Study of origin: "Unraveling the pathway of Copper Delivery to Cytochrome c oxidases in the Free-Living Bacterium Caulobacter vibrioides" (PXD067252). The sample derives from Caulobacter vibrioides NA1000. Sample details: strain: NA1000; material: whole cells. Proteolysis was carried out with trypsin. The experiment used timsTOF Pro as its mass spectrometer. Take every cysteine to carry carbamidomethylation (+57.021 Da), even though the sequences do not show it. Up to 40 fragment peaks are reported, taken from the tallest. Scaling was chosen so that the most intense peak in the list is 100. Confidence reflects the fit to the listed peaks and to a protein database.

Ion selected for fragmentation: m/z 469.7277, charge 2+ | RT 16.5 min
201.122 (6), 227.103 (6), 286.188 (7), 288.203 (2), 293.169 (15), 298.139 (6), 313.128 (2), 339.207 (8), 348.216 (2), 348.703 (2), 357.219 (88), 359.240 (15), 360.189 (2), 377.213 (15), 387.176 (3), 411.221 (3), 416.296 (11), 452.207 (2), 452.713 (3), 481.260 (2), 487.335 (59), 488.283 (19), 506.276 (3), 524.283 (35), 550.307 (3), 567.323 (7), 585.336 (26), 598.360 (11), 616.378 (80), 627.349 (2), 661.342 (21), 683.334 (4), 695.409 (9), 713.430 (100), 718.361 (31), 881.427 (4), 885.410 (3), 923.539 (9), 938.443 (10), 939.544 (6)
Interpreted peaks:
377.213: y3+
524.283: y4+
661.342: y5+
718.361: y6+
881.427: y7+
360.189: y3-NH3+
506.276: y4-H2O+
938.443: prec+
Candidate peptides:
- GYGHFTTR | 99%
Elemental formula: C42H59N13O12
Mass error: +0.2 ppm
Cleavages seen: 5 of 7
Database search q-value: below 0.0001
Protein's organism: Caulobacter vibrioides
Neutral mass: 937.441 Da
Residues the ladder does not order: T6-R8